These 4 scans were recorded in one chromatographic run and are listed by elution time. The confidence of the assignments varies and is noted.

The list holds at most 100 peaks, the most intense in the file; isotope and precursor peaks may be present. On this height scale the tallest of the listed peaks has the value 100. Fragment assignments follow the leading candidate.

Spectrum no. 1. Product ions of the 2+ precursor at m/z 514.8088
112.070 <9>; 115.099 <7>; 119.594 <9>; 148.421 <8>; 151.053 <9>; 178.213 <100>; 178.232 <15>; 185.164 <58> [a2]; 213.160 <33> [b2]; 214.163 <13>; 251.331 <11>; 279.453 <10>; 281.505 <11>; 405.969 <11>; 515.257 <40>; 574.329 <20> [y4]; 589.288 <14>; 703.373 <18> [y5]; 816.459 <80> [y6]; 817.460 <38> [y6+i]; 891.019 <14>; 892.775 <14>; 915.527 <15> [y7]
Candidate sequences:
#1 IVIEK[GG]QGK | moderate, 75%
#2 IVIEKQGK[GG] | very weak, 25%

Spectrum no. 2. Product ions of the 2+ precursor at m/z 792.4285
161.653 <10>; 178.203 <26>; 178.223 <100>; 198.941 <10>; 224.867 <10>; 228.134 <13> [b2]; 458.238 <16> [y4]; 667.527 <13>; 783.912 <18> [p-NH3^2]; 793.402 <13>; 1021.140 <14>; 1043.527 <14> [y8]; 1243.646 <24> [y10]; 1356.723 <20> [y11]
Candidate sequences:
#1 QVISLQTK[GG]NPEGR | strong, 90%

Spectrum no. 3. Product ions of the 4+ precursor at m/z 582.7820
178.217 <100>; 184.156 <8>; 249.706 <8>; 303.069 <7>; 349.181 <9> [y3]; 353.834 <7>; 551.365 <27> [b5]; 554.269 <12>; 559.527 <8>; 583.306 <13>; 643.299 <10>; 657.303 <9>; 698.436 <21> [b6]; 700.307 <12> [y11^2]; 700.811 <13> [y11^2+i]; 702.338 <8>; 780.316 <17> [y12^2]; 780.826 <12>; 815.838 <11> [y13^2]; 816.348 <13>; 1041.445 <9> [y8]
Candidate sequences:
#1 RPLLAFAC[Carbamidomethyl]DDKDGK[GG]YDSSR | moderate, 70%
#2 RPLLAFAC[Carbamidomethyl]DDK[GG]DGKYDSSR | very weak, 20%

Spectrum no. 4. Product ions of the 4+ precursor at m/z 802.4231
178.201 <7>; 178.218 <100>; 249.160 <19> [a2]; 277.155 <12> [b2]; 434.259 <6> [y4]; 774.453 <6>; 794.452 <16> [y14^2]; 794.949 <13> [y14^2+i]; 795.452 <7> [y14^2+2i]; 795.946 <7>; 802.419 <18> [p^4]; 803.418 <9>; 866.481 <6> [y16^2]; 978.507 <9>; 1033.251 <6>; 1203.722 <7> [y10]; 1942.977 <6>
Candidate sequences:
#1 LYEVAIDGKEEDLGSPTGELTSK[GG]ILSSIK | weak, 60%

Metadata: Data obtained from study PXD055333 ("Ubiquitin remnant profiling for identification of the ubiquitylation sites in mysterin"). Sample: Homo sapiens. Sample details: strain: HEK293T; material: cells; genotype: mysterin RING finger and ATPase mutant (H4014N/K2426A/K2775A) overexpression; extract: K-ε-GG ubiquitin remnant peptide enrichment. Enzymatic digestion was performed using trypsin. Acquisition details: instrument Orbitrap Fusion Lumos, fragmentation HCD.